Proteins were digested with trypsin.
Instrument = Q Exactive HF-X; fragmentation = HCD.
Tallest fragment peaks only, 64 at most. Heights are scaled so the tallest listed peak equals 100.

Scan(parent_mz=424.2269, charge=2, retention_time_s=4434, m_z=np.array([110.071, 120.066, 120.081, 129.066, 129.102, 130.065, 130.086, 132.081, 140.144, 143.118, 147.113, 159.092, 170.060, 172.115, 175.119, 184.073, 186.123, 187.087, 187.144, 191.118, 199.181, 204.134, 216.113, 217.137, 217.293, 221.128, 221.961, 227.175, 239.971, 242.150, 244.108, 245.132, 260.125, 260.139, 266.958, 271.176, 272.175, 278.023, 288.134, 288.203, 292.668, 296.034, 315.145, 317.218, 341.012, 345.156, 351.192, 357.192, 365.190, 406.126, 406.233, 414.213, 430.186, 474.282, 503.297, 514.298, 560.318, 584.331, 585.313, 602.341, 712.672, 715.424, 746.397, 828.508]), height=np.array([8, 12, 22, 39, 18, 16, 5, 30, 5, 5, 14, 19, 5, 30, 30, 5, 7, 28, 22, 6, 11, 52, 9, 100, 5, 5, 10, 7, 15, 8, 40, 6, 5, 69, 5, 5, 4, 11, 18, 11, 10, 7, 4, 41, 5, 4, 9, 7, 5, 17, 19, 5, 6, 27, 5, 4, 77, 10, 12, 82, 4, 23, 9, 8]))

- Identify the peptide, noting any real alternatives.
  {"TWGWIGK": "high, 99%"}

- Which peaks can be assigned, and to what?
  129.10 (y1-18), 130.09 (y1-17), 147.11 (y1), 159.09 (imm W), 186.12 (y2-18), 204.13 (y2), 260.14 (a2), 288.13 (b2), 317.22 (y3), 345.16 (b3), 357.19 (internal GWI), 365.19 (y6-17^2), 414.21 (internal GWIG), 430.19 (internal WGW), 503.30 (y4), 560.32 (y5), 746.40 (y6)

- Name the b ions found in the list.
  b2 and b3.

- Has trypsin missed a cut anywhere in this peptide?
  None.

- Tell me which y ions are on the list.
  y1, y2, y3, y4, y5 and y6.